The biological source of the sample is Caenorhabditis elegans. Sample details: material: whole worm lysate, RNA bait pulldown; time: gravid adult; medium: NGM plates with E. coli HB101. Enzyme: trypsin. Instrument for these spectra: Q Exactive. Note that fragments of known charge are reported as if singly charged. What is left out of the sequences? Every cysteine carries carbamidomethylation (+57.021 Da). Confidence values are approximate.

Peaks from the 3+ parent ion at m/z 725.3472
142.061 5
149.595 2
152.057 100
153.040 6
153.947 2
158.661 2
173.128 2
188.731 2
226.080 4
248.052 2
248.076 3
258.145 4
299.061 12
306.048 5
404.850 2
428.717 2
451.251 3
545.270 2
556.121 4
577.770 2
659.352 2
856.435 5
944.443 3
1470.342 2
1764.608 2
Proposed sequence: GHAYAVSAVCTIDVTNPNER
How sure: 60%
Next best: none of these (confidence 40%)
Ions assigned:
428.717  b9²⁺
856.435  b9
944.443  y8